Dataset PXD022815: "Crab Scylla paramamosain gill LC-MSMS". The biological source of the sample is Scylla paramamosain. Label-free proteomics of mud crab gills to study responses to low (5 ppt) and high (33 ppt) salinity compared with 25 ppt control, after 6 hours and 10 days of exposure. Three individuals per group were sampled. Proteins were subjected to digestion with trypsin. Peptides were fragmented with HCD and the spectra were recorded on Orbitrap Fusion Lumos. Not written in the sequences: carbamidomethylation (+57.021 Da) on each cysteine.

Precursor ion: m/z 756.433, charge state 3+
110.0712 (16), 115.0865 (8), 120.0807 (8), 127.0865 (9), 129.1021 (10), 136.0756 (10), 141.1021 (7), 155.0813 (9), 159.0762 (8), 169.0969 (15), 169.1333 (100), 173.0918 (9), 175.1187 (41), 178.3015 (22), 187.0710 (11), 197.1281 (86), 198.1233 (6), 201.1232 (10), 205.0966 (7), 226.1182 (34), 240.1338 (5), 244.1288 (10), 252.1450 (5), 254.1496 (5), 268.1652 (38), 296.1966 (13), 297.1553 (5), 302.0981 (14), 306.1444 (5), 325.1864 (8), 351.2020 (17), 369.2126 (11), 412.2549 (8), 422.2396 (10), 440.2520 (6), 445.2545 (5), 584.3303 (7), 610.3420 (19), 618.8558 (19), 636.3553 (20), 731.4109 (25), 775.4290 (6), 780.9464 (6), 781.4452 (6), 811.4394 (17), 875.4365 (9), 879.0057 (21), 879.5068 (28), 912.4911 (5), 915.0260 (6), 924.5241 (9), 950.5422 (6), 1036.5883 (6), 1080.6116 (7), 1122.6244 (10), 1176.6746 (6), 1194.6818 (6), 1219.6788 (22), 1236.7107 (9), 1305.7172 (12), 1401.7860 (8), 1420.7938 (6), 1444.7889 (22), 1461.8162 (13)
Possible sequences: {"PVATAAPVVPQPPIHRPVQHR": "confident"}
Modified residues: none
Molecular formula: C103H167N33O25
Explained intensity: 74%
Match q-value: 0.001
Species: Scylla paramamosain
Neutral mass: 2266.277 Da
Order taken from the database: P1-V2, P7-V8, P10-Q11, P12-R16, P17-H20
Annotated peaks:
- 110.0712: imm(H)
- 141.1021: AP-CO internal
- 155.0813: AT-H2O internal
- 169.0969: AP internal
- 169.1333: a2
- 173.0918: AT internal
- 175.1187: y1
- 197.1281: b2
- 198.1233: PQ-CO internal
- 226.1182: PQ internal
- 240.1338: AAP internal
- 244.1288: ATA internal
- 268.1652: b3
- 296.1966: PVV internal
- 325.1864: VPQ internal
- 351.2020: b4-H2O
- 369.2126: b4
- 412.2549: a5
- 422.2396: b5-H2O
- 440.2520: b5
- 445.2545: PPIH internal
- 610.3420: y10-NH3²⁺
- 618.8558: y10²⁺
- 636.3553: y5
- 731.4109: y12²⁺
- 775.4290: y6-NH3
- 780.9464: y13²⁺
- 781.4452: y13²⁺ isotope
- 879.0057: y15²⁺
- 879.5068: y15²⁺ isotope
- 912.4911: y7-NH3
- 1122.6244: y9-NH3
- 1219.6788: y10-NH3
- 1236.7107: y10
- 1444.7889: y12-NH3
- 1461.8162: y12